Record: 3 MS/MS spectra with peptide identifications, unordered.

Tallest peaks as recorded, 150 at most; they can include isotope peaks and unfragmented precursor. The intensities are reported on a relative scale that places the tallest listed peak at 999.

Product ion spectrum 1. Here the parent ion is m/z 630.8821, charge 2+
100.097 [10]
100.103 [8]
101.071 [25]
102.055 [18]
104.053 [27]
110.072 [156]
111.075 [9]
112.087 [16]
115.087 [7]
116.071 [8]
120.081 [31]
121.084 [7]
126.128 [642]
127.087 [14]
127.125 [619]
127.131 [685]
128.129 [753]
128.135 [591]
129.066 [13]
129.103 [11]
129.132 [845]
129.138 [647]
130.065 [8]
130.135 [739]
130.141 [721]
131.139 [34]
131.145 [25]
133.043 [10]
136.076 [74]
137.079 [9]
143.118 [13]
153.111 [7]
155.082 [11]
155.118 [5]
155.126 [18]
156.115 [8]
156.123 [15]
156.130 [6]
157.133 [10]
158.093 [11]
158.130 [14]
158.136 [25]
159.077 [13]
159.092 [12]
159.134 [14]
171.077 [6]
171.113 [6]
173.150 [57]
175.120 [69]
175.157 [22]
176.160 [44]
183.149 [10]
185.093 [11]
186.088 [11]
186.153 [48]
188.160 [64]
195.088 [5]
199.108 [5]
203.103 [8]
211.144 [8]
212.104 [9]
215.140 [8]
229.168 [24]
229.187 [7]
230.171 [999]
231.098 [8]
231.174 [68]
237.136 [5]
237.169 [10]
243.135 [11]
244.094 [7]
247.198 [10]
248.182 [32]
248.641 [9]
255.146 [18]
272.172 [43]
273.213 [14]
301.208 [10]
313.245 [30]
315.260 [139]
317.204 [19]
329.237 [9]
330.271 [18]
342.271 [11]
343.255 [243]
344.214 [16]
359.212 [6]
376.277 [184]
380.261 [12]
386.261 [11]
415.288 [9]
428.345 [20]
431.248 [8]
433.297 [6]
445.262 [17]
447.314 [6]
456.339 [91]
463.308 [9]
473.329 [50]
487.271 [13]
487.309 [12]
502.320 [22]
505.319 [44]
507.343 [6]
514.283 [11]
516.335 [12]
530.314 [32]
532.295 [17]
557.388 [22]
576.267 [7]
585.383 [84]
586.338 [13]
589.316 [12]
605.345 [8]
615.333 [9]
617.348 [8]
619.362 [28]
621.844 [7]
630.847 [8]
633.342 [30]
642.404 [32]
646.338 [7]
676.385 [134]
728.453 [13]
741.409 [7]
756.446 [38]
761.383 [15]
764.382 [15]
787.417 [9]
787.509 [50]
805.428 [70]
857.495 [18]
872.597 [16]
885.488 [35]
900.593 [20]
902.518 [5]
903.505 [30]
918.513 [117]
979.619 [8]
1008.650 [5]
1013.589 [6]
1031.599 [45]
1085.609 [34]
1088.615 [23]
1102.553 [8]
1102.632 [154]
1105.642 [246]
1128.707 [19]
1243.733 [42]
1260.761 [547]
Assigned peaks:
y1 +K[TMT6plex]	376.277
y2 +E	505.319
y3 +N	619.362
y4 +G	676.385
y5 +E	805.428
y6 +L	918.513
b1 +[TMT6plex]-L	343.255
b2 +L	456.339
b3 +E	585.383
b4 +G	642.404
b5 +N	756.446
b6 +E	885.488
y2-H2O	487.309
y5-H2O	787.417
a1	315.260
a2	428.345
a3	557.388
a5	728.453
a6	857.495
prec	1260.761
imm(E)	102.055
cleaved tag	230.171
reporter	126.128
reporter	127.125
reporter	127.131
reporter	128.129
reporter	128.135
reporter	129.132
reporter	129.138
reporter	130.135
reporter	130.141
reporter	131.139
reporter	131.145
cleaved tag 13C	231.174
Hits:
1) [TMT6plex]-LLEGNEK[TMT6plex]	99%
Theoretical neutral mass: 1259.7491 Da
Explained intensity: 79%
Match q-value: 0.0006

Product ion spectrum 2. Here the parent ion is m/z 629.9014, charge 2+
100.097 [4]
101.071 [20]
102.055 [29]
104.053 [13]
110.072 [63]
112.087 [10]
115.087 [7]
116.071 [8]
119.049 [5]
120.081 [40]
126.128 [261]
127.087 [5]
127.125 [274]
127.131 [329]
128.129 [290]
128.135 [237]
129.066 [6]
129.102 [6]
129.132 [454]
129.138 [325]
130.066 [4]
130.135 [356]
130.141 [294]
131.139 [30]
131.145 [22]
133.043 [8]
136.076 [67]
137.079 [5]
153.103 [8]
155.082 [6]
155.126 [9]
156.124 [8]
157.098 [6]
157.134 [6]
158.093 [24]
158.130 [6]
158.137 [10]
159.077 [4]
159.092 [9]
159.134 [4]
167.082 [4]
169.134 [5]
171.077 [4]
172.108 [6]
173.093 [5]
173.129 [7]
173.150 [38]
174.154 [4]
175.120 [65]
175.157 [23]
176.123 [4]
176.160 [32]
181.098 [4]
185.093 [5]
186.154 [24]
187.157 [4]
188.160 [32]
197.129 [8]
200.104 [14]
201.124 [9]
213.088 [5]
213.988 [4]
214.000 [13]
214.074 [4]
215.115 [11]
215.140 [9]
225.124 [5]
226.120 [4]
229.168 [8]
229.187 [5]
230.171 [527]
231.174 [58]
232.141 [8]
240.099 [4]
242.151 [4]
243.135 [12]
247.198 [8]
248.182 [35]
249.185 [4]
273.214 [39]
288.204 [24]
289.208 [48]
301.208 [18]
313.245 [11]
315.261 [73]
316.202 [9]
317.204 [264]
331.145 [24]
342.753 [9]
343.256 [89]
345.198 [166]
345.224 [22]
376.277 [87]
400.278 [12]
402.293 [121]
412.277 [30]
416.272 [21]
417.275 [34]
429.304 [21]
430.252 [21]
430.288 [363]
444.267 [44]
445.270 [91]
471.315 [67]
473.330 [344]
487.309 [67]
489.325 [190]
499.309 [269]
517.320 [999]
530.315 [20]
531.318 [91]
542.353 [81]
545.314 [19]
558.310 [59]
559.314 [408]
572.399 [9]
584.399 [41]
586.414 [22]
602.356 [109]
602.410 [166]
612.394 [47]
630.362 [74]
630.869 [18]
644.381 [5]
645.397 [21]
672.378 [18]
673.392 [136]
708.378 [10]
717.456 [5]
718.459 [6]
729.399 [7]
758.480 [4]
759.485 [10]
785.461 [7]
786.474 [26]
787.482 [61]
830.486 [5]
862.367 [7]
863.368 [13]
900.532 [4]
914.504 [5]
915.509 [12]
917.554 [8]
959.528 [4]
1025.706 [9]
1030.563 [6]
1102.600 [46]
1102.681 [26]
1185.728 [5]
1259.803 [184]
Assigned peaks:
y1 +K[TMT6plex]	376.277
y2 +P	473.330
y3 +I	586.414
y4 +M	717.456
b1 +[TMT6plex]-I	343.256
b2 +Q	471.315
b3 +A	542.353
b4 +M	673.392
b5 +I	786.474
a1	315.261
a4	645.397
a5	758.480
imm(Q)	101.071
imm(M)	104.053
cleaved tag	230.171
reporter	126.128
reporter	127.125
reporter	127.131
reporter	128.129
reporter	128.135
reporter	129.132
reporter	129.138
reporter	130.135
reporter	130.141
reporter	131.139
reporter	131.145
cleaved tag 13C	231.174
Hits:
1) [TMT6plex]-IQAMIPK[TMT6plex]	90%
Theoretical neutral mass: 1257.7885 Da
Explained intensity: 46%
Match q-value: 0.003

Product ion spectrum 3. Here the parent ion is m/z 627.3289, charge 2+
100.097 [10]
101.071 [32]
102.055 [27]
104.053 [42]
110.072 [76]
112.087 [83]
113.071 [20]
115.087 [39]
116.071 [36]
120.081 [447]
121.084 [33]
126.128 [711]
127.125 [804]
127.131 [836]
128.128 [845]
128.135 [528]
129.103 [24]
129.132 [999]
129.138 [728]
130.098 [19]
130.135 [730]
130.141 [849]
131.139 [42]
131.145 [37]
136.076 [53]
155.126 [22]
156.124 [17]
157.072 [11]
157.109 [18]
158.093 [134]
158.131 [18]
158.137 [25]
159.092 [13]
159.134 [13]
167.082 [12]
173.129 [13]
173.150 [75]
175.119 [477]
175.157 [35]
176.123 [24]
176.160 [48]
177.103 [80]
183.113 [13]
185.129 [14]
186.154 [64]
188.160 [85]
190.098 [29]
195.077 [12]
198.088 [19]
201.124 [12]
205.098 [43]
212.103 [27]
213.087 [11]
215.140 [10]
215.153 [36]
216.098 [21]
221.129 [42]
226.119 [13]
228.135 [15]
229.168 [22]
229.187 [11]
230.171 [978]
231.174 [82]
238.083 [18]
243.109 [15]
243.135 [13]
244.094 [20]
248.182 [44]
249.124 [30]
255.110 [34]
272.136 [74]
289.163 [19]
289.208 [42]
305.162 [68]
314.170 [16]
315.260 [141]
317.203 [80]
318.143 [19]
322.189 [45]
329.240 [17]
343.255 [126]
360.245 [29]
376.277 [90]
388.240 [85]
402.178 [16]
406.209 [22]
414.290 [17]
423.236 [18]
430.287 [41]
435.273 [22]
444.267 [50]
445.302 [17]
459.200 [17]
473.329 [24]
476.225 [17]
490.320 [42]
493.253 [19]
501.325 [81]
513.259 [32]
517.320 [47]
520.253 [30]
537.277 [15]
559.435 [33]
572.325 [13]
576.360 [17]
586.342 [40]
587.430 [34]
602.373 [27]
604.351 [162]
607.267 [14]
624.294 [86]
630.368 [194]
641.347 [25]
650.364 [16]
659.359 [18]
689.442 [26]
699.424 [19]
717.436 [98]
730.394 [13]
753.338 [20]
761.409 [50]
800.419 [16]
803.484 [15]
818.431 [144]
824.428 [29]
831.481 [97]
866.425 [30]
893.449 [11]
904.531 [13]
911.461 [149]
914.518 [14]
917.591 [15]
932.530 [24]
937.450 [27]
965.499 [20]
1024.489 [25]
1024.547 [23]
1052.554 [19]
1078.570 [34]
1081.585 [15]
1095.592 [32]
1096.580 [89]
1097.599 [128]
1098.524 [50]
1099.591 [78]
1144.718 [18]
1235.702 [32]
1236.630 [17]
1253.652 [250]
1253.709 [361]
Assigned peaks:
y1 +R	175.119
y2 +N	289.163
y4 +GF	493.253
y5 +M	624.294
y6 +E	753.338
y7 +L	866.425
y8 +A	937.450
b1 +[TMT6plex]-S	317.203
b2 +A	388.240
b3 +L	501.325
b4 +E	630.368
b5 +M	761.409
b6 +G	818.431
b7 +F	965.499
y1-H2O	157.109
y1-NH3	158.093
y2-NH3	272.136
y4-NH3	476.225
y5-NH3	607.267
b6-H2O	800.419
a1	289.208
a2	360.245
a3	473.329
a4	602.373
prec	1253.652
int. ALE	314.170
imm(E)	102.055
imm(M)	104.053
imm(R-NH3)	112.087
imm(F)	120.081
cleaved tag	230.171
reporter	126.128
reporter	127.125
reporter	127.131
reporter	128.128
reporter	128.135
reporter	129.132
reporter	129.138
reporter	130.135
reporter	130.141
reporter	131.139
reporter	131.145
imm(F) 13C	121.084
y1 13C	176.123
cleaved tag 13C	231.174
Hits:
1) [TMT6plex]-SALEMGFNR	99%
Theoretical neutral mass: 1252.6437 Da
Explained intensity: 73%
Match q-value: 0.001

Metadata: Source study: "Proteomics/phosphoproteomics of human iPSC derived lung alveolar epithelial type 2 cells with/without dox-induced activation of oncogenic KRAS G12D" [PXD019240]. Organism of origin: Homo sapiens. Protein cleavage by trypsin. MS/MS acquired on Q Exactive HF-X. Fragments with a clear isotope pattern were recalculated as singly charged ions.